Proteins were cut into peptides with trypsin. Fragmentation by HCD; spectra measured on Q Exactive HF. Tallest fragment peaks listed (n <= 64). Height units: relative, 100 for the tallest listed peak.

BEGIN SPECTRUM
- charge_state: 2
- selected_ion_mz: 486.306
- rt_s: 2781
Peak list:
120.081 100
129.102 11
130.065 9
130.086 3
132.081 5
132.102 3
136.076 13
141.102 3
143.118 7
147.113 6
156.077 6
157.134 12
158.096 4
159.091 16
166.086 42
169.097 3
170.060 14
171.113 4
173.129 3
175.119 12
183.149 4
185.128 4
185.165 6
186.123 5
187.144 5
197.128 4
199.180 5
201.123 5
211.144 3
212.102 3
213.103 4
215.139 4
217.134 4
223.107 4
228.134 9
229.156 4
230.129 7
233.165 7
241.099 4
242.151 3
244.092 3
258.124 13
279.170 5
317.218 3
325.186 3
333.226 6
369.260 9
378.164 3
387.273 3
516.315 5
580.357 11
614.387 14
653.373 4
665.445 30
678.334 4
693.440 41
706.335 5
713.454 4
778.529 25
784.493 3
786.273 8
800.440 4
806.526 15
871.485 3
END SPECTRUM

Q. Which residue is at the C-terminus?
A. It is phenylalanine (F).

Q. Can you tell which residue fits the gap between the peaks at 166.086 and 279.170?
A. Taking the difference yields 113.084, in agreement with leucine or isoleucine (L/I), residue mass 113.084.

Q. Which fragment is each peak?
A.
* 166.086 = y1 +F
* 279.170 = y2 +L
* 369.260 = b3 +VLR
* 580.357 = b6 +PGG
* 693.440 = b7 +L
* 806.526 = b8 +L
* 185.165 = a2
* 665.445 = a7
* 778.529 = a8
* 212.102 = internal PGG
* 228.134 = internal GGL
* 325.186 = internal PGGL
* 120.081 = Imm-F

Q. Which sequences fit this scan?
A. VLRPGGLLF
ID confidence: fairly confident

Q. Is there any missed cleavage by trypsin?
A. No.